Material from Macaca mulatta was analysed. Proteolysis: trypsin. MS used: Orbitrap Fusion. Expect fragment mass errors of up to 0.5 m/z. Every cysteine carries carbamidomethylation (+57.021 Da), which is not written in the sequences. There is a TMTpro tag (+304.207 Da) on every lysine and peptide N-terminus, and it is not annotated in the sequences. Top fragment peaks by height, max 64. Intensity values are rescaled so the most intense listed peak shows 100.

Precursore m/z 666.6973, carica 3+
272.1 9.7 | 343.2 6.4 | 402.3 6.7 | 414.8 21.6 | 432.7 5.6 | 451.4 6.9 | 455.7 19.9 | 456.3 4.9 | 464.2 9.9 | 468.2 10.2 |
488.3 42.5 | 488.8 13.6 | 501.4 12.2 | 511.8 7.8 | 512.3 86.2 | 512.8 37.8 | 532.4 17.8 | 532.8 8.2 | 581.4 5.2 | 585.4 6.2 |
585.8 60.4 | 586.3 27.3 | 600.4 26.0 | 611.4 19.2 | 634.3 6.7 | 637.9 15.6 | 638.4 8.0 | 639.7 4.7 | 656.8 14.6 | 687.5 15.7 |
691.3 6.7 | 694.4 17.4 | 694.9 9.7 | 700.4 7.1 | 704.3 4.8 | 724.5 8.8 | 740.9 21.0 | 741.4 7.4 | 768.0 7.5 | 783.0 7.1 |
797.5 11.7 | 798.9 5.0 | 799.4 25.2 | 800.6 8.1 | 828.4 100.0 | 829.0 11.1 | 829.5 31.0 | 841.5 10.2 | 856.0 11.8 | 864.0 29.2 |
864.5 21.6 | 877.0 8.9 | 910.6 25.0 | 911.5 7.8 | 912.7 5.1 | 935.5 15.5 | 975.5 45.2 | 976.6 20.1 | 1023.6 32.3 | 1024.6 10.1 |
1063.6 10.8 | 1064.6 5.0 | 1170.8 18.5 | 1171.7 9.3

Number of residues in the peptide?
14 residues long.

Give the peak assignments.
y2 272.1, y3 343.2, y4 456.3, y7 828.4, y7²⁺ 414.8, y8 975.5, y8²⁺ 488.3, b4 797.5, b5 910.6, b6 1023.6, b6²⁺ 512.3, b7 1170.8, b7²⁺ 585.8, b8²⁺ 634.3, b12²⁺ 864.0, b5 13C 911.5, y8 13C 976.6, b6 13C 1024.6, b7 13C 1171.7

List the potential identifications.
TYIDLIFPDCLAPR 0.99

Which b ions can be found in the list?
b4, b5, b6, b7, b8 and b12.

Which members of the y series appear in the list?
y2, y3, y4, y7 and y8.